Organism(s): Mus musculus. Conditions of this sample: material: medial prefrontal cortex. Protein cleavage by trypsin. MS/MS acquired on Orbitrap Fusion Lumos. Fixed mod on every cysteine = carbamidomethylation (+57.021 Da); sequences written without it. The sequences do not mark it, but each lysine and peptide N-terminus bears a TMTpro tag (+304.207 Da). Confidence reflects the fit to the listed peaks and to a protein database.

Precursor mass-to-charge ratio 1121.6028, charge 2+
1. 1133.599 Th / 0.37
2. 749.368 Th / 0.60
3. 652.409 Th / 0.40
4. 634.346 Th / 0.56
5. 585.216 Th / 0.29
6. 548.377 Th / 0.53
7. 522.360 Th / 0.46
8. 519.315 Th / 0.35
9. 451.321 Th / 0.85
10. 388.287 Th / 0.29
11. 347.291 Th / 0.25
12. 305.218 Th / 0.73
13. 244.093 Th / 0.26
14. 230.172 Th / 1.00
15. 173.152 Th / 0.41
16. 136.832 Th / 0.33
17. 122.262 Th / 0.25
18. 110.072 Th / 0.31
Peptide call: VDDDLGTIESLEEAK (prob. 90%)
PTMs: only the fixed ones | Formula: C84[13C]14H162N18[15N]4O36 | Matched intensity: 48% | Source protein: Myosin-10 (Myh10, Q61879) | Taxon: Mus musculus | Measured neutral mass: 2241.191 Da
Marked peaks:
- whole tag, 305.218
- y1, 451.321
- b2, 519.315
- y2, 522.360
- b3, 634.346
- b4, 749.368
- b8, 1133.599